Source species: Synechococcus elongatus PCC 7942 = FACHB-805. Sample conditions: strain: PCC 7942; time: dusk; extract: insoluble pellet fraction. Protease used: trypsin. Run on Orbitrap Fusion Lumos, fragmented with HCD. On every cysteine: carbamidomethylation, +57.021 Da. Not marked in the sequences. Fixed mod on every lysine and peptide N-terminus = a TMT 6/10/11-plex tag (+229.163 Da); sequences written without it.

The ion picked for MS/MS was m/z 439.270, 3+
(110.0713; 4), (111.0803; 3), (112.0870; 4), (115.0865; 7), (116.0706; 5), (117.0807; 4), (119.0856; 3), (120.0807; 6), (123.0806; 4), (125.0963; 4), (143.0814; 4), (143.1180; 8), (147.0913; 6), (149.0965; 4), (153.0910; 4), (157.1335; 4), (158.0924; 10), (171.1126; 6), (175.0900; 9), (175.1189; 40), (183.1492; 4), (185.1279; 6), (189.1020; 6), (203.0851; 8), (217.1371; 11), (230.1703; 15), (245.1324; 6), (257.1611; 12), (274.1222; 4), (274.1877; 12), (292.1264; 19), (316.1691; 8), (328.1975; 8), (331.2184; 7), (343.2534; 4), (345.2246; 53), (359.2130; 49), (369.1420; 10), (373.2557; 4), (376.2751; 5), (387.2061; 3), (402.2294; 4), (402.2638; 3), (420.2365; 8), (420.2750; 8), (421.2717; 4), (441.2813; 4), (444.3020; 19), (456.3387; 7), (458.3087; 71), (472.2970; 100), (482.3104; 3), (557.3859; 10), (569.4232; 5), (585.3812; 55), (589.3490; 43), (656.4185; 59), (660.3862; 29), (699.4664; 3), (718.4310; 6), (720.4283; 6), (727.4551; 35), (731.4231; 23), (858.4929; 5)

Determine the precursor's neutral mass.
Applying (m/z − 1.00728) × 3 yields 1314.788 Da.

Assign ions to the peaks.
112.0870 imm R-NH3; 115.0865 int AA-CO; 143.0814 int AA; 143.1180 int AV-CO; 157.1335 int IA-CO; 158.0924 y1-NH3; 171.1126 int AV; 175.0900 int AM-CO; 175.1189 y1; 185.1279 int IA; 203.0851 int AM; 217.1371 int ML-CO; 230.1703 intact tag; 245.1324 int ML; 257.1611 y2-NH3; 274.1222 int AAM; 274.1877 y2; 316.1691 int AML; 328.1975 y3-NH3; 331.2184 a1; 345.2246 y3; 359.2130 b1; 387.2061 int IAAM; 441.2813 y4-NH3; 444.3020 a2; 458.3087 y4; 472.2970 b2; 557.3859 a3; 585.3812 b3; 589.3490 y5; 656.4185 b4; 660.3862 y6; 699.4664 a5; 727.4551 b5; 731.4231 y7; 858.4929 b6

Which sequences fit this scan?
ELIAAMLAVR (0.99)

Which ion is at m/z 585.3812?
m/z: 585.3812 | Ion: b3 | Description: the first 3 residues (ELI), charge 1+

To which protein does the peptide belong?
UDP-N-acetylmuramoyl-tripeptide--D-alanyl-D-alanine ligase (murF, Q31M48), residues 126 to 135 (shared; other genes: 2).

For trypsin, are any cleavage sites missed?
None were missed.